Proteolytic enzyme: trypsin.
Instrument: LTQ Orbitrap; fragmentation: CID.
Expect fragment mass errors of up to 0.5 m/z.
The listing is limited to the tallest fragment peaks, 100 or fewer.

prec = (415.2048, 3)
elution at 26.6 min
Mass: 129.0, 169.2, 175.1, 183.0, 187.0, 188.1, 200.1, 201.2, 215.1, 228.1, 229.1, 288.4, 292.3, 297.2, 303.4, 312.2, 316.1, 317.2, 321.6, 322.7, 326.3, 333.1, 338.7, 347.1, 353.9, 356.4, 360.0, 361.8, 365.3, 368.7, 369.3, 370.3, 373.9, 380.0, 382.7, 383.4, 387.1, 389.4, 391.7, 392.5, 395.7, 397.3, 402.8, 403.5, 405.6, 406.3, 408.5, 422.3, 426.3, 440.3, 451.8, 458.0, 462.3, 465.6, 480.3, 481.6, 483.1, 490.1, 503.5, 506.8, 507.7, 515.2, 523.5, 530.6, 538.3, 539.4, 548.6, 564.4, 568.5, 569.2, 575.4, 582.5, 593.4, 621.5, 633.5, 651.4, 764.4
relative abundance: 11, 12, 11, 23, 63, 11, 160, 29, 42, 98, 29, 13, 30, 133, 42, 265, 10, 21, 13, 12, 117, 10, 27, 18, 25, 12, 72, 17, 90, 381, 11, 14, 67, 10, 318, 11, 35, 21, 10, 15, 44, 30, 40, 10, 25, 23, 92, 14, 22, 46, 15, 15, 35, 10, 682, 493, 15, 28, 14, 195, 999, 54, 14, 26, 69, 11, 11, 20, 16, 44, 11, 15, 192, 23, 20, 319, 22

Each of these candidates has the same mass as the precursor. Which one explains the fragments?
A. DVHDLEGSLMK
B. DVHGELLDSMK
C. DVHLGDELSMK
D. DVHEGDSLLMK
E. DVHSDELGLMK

B = DVHGELLDSMK. Per candidate, the matched b and y ions number 7 for A, 15 for B, 9 for C, 8 for D and 5 for E.

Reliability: 0.99
Assignments:
ion	m/z
b2	215.1
y5^2	297.2
b6^2	326.3
y6^2	353.9
y3	365.3
b7^2	382.7
b8^2	440.3
y4-H2O	462.3
y4	480.3
y9^2	515.2
b5	538.3
b5 isotope	539.4
y5	593.4
b6	651.4
b7	764.4